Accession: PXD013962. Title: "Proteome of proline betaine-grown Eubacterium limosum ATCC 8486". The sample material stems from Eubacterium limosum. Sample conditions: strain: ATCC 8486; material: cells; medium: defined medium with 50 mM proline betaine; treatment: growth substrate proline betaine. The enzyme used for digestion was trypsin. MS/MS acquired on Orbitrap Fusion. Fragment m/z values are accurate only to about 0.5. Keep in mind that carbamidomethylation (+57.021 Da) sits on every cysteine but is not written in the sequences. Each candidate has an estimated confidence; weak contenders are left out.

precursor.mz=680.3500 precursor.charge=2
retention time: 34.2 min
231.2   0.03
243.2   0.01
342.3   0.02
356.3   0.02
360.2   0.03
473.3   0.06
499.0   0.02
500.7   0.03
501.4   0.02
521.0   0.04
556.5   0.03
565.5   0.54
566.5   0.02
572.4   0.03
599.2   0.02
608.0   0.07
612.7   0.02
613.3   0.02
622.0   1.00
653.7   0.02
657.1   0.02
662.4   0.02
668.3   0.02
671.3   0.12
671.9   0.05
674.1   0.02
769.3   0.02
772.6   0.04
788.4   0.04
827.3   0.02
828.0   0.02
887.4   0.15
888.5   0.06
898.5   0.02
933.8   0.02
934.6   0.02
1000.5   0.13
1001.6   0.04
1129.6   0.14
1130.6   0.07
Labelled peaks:
231.2,y2+
360.2,y3+
473.3,y4+
572.4,y5+
788.4,b8+
887.4,b9+
1000.5,b10+
1129.6,b11+
565.5,b11++
622.0,b12++
342.3,y3-H2O+
671.3,parent-H2O++
888.5,b9+ isotope
1001.6,b10+ isotope
1130.6,b11+ isotope
Peptide matches:
* RGDGAEMAVIELV (90%)
PTMs: none
Formula: C57H98N16O20S
Calculated monoisotopic mass: 1358.6864 Da
Precursor error: -0.7 ppm
Bonds covered: 5 of 12
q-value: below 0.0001
From protein: Large ribosomal subunit protein bL17 (rplQ, A0AAC9QT67)
Position in protein: 101-113
Protein's organism: Eubacterium limosum
Observed mass: 1358.685 Da
Stretches of unproven order: R1-A8